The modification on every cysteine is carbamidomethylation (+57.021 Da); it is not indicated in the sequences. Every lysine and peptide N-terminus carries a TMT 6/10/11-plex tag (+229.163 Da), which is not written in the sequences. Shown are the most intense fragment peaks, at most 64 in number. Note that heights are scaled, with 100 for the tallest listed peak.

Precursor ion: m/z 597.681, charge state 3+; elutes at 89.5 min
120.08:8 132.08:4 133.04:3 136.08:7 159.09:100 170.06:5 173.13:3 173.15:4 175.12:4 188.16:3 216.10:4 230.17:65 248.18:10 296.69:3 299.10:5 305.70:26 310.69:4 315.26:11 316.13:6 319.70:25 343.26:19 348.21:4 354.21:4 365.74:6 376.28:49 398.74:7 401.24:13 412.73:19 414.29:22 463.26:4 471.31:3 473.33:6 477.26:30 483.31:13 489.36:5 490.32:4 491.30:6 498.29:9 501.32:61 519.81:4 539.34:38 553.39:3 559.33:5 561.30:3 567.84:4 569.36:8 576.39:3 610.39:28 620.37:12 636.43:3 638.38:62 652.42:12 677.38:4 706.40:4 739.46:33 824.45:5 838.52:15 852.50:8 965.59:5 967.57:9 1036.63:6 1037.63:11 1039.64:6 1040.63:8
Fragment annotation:
y1	376.28
y2	539.34
y3	652.42
y4	739.46
y5	838.52
y6	967.57
b1	343.26
b2	414.29
b3	501.32
b4	638.38
b4^2	319.70
b5^2	412.73
b6^2	477.26
b3-H2O	483.31
b4-H2O	620.37
b4-H2O^2	310.69
b8-H2O^2	561.30
a1	315.26
a3	473.33
a4	610.39
int(WE)	316.13
int(VSLY)	463.26
imm Y	136.08
imm W	159.09
whole tag	230.17
Peptide: LASHWEVSLYK
Match confidence: confident, 99%
Close rivals: none close
Modifications: only the fixed ones
Elemental formula: C79[13C]8H133N17[15N]2O21
Calculated mass: 1790.0133 Da
Share of listed intensity explained: 74%
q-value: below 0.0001
Order not fixed by the main ion series: none

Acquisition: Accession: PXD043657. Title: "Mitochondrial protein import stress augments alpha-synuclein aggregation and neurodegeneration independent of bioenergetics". The sample originates from Mus musculus. Experimental condition: material: spinal cord, Triton X-100 insoluble fraction; extract: 0.5% Triton X-100 insoluble fraction. enzyme=trypsin. MS used: Orbitrap Fusion Lumos.